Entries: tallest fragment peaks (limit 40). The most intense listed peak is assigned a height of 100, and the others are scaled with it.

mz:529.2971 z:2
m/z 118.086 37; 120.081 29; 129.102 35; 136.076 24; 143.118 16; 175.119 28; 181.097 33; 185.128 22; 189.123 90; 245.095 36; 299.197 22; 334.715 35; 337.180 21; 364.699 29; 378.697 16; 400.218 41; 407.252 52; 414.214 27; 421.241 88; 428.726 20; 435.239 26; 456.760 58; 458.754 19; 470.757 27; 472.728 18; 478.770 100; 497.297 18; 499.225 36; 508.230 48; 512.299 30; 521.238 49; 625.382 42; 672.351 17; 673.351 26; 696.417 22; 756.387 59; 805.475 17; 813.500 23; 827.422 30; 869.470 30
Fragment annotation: 118.086 (y1), 189.123 (y2), 813.500 (y7), 407.252 (y7++), 245.095 (b2), 756.387 (b6), 378.697 (b6++), 869.470 (b7), 435.239 (b7++), 470.757 (b8++), 181.097 (b2-CH4SO), 805.475 (b7-CH4SO), 497.297 (p-CH4SO++), 512.299 (HKFV internal), 120.081 (Imm-F)
Shortlist: {"M[Oxidation]PHKFVIAV": "99%"}
Modifications: oxidation on M1
Elemental formula: C50H80N12O11S
Calculated mass: 1056.5790 Da
Error: +0.6 ppm
Cleavages seen: 4 of 8
From protein: Regulator of MON1-CCZ1 complex (RMC1, Q96DM3)
Residues: 474-482
Species: Homo sapiens
Order not fixed by the main ion series: M1-P2, H3-V6

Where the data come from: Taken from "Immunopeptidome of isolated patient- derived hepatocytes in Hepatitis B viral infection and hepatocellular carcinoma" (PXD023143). Sample: Homo sapiens. Conditions of this sample: extract: HLA-I bound peptides (immunoprecipitation). A protease was not used on the sample before the peptides were measured. Mass spectrometer: Orbitrap Fusion Lumos. Fragmentation method: HCD.